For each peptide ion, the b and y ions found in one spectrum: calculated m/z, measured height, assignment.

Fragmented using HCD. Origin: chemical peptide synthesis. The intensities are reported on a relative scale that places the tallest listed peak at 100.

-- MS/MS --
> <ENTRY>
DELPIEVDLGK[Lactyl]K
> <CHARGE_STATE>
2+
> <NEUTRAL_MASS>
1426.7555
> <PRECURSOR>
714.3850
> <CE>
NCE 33
#Product m/z	Relative %	annotation
147.113	11	y1
245.077	100	b2
347.229	5	y2
358.161	9	b3
404.250	19	y3
455.214	3	b4
517.334	30	y4
535.808	49	y9^2+
592.350	4	y10^2+
632.361	25	y5
731.430	27	y6
860.472	61	y7
973.556	27	y8
1070.609	95	y9
1183.693	4	y10

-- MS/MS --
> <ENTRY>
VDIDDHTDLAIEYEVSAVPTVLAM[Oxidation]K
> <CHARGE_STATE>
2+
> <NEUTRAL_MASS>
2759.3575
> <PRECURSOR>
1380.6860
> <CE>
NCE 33
#Product m/z	Relative %	annotation
147.113	18	y1
294.148	25	y2
365.185	32	y3
478.269	26	y4
695.299	23	b6
775.438	100	y7
911.374	43	b8
1024.458	52	b9
1095.495	78	b10
1208.579	39	b11
1337.622	36	b12
1629.728	17	b14
1728.796	18	b15
1985.934	15	b18

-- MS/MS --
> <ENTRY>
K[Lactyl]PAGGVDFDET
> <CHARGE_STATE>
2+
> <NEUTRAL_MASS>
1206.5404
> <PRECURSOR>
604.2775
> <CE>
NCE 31
#Product m/z	Relative %	annotation
120.066	100	y1
298.176	25	b2
349.179	11	b7^2+
369.213	60	b3
426.235	15	b4
480.227	1	b9^2+
483.256	19	b5
582.325	33	b6
626.230	2	y5
697.352	72	b7
839.342	5	y8
844.420	20	b8
959.447	69	b9
1088.490	18	b10

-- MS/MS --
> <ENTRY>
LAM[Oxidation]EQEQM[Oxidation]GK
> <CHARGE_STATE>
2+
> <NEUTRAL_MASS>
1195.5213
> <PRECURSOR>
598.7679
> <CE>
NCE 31
#Product m/z	Relative %	annotation
147.113	35	y1
185.128	74	b2
204.134	59	y2
332.164	57	b3
351.170	8	y3
461.206	86	b4
479.228	37	y4
506.707	59	y8^2+
542.226	20	y9^2+
589.265	5	b5
608.271	43	y5
718.308	69	b6
736.329	50	y6
865.372	100	y7
1012.407	58	y8

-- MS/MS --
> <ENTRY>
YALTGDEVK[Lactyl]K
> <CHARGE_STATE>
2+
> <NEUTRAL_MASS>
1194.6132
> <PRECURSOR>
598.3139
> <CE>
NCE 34
#Product m/z	Relative %	annotation
147.113	9	y1
235.108	93	b2
347.229	51	y2
348.192	9	b3
424.722	3	y7^2+
446.297	17	y3
449.239	4	b4
481.264	2	y8^2+
575.340	14	y4
690.367	11	y5
747.388	66	y6
848.436	100	y7
961.520	64	y8
1032.557	26	y9

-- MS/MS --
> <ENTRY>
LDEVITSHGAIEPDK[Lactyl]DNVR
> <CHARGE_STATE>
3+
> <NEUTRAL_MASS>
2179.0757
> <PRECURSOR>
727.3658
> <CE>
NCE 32
#Product m/z	Relative %	annotation
175.119	21	y1
229.118	64	b2
252.132	1	y4^2+
274.187	17	y2
352.190	3	y5^2+
358.161	38	b3
388.230	21	y3
409.704	2	y6^2+
448.230	1	b8^2+
457.229	18	b4
458.230	68	y7^2+
476.740	3	b9^2+
503.257	18	y4
512.259	5	b10^2+
522.751	1	y8^2+
633.322	2	b12^2+
671.361	1	b6
703.373	34	y5
711.852	12	y12^2+
739.362	1	b14^2+
755.368	8	y13^2+
758.393	1	b7
805.892	9	y14^2+
818.400	12	y6
862.434	20	y15^2+
895.452	2	b8
911.968	13	y16^2+
915.453	100	y7
952.473	3	b9
976.490	14	y17^2+
1023.511	21	b10
1034.003	16	y18^2+
1044.496	24	y8
1136.595	9	b11
1157.580	13	y9
1228.617	6	y10
1265.637	11	b12
1285.638	11	y11
1422.697	2	y12
1610.777	2	y14
1723.861	1	y15